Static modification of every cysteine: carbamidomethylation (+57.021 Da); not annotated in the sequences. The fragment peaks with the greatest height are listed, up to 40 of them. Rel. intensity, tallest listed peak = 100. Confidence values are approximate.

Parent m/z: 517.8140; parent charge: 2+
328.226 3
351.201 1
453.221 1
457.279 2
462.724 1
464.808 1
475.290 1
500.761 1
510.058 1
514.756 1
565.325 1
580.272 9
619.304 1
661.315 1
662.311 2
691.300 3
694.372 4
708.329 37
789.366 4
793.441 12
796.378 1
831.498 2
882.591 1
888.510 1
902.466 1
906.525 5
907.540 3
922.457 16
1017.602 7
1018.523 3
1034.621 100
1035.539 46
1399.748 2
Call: KLVEK[hydroxyisobutyryl]FGK
Probability correct: 0.40
Other contenders: another sequence or form (confidence 0.60)
Measured neutral mass: 1033.613 Da
Marked peaks:
| m/z | ion |
|---|---|
| 351.201 | y3 |
| 694.372 | y5 |
| 793.441 | y6 |
| 906.525 | y7 |
| 831.498 | b6 |
| 888.510 | b7 |
| 1034.621 | prec |

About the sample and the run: Sampled organism(s): Mus musculus. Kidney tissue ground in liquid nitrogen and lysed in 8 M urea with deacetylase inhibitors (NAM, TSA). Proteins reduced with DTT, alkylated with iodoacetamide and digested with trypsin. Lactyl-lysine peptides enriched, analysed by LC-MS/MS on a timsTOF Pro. Sample conditions: material: kidney. Proteins were digested with trypsin. The peptides were measured on timsTOF Pro. Fragments with a clear isotope pattern were recalculated as singly charged ions.